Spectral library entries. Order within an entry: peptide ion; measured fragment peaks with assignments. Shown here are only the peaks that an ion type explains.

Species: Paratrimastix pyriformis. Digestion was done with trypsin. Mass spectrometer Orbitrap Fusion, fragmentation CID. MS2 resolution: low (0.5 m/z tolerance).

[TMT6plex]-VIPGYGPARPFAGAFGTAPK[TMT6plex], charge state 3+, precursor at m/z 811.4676
m/z = 301.3, i = 0.05, id = a1
m/z = 329.3, i = 0.14, id = b1
m/z = 376.3, i = 0.03, id = y1
m/z = 414.4, i = 0.02, id = a2
m/z = 442.3, i = 0.17, id = b2
m/z = 443.3, i = 0.03, id = b2 M+1
m/z = 473.3, i = 0.14, id = y2
m/z = 474.3, i = 0.04, id = y2 M+1
m/z = 544.3, i = 0.02, id = y3
m/z = 759.4, i = 0.03, id = b5
m/z = 792.8, i = 0.03, id = b14^2
m/z = 837.6, i = 0.04, id = y15^2
m/z = 919.3, i = 0.04, id = y16^2
m/z = 945.2, i = 0.04, id = b17^2
m/z = 987.2, i = 0.03, id = y18-18^2
m/z = 996.4, i = 1.00, id = y18^2
m/z = 1053.0, i = 0.27, id = y19^2
m/z = 1292.8, i = 0.02, id = y11
m/z = 1519.8, i = 0.02, id = y13
m/z = 1837.0, i = 0.02, id = y16
Reliability: 99%